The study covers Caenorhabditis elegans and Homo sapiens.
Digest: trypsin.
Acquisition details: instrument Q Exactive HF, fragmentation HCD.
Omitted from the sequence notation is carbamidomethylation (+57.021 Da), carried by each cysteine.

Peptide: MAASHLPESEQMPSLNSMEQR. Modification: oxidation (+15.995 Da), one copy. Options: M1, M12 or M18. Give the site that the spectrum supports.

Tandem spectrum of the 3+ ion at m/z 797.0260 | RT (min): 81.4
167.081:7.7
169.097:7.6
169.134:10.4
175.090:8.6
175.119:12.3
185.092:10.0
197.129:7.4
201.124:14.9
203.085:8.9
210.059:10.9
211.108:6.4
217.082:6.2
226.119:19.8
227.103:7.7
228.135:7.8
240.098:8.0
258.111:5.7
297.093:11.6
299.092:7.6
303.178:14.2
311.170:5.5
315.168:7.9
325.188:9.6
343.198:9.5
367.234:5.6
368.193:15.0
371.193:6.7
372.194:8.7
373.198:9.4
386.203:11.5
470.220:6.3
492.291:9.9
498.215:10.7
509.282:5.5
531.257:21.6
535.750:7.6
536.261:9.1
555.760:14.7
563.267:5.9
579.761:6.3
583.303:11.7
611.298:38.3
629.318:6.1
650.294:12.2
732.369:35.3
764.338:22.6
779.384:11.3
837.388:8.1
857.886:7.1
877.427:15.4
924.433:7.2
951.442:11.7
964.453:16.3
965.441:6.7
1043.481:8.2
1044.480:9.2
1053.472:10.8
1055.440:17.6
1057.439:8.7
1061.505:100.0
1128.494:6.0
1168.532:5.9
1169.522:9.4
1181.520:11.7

The modified residue is M12: MAASHLPESEQM(ox)PSLNSMEQR. The ion evidence from y9 2+ at 531.257, y6 at 764.338 and y9 at 1061.505 matches a modified M12 and not a modification on M18. There is a fit between b6 at 611.298, b10 at 1053.472 and b11 at 1181.520 and M12, and none between b6 at 611.298, b10 at 1053.472 and b11 at 1181.520 and M1.

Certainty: very high
Annotated peaks: 175.119 y1 | 303.178 y2 | 563.267 y4 | 650.294 y5 | 764.338 y6 | 877.427 y7 | 964.453 y8 | 1061.505 y9 | 531.257 y9 2+ | 203.085 b2 | 498.215 b5 | 611.298 b6 | 837.388 b8 | 924.433 b9 | 1053.472 b10 | 1181.520 b11 | 1044.480 y9-NH3 | 175.090 a2 | 470.220 a5 | 583.303 a6 | 167.081 internal PS-H2O | 185.092 internal PS | 201.124 internal SL | 217.082 internal ES | 227.103 internal PE | 228.135 internal LN | 240.098 internal EQ-H2O | 258.111 internal EQ | 315.168 internal SLN